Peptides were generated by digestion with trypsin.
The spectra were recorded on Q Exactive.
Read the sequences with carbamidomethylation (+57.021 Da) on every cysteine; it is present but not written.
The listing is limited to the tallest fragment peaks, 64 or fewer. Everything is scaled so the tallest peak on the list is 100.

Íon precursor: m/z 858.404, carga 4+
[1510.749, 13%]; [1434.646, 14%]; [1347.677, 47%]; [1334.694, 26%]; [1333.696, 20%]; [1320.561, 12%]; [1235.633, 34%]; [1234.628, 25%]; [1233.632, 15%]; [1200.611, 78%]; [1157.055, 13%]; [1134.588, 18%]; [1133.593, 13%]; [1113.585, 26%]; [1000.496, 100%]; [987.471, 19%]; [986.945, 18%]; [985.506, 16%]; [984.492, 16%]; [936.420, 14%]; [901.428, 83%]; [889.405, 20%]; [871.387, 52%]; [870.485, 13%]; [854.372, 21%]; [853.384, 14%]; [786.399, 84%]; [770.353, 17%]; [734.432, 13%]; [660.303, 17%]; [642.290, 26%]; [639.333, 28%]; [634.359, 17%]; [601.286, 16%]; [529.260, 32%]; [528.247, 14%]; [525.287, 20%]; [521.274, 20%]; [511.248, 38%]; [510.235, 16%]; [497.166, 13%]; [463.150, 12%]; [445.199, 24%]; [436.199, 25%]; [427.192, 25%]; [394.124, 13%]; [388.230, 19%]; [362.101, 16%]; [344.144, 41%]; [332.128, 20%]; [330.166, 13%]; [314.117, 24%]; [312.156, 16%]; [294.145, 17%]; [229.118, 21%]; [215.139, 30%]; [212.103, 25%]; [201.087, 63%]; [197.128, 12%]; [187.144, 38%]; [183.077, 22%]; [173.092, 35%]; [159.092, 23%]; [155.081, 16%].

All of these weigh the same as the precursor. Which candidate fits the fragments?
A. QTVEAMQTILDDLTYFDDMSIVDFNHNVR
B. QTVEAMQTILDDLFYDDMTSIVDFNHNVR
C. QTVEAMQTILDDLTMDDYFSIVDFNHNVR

C: QTVEAMQTILDDLTMDDYFSIVDFNHNVR. Matched b and y ions by option: 13 for A, 12 for B and 15 for C.

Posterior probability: 0.99
Peak labels:
mz,ion
388.230,y3
525.287,y4
639.333,y5
786.399,y6
901.428,y7
1000.496,y8
1113.585,y9
1200.611,y10
1347.677,y11
1510.749,y12
936.420,y15++
986.945,y16++
529.260,b5
660.303,b6
889.405,b8
212.103,b2-H2O
312.156,b3-NH3
511.248,b5-H2O
642.290,b6-H2O
770.353,b7-H2O
871.387,b8-H2O
984.492,b9-H2O
173.092,internal-EA-CO
183.077,internal-EA-H2O
187.144,internal-TI-CO
197.128,internal-TI-H2O
201.087,internal-EA
215.139,internal-TI
229.118,internal-VE
314.117,internal-EAM-H2O
330.166,internal-TVE
332.128,internal-EAM
344.144,internal-LDD
362.101,internal-MDD
394.124,internal-DDY
463.150,internal-TMDD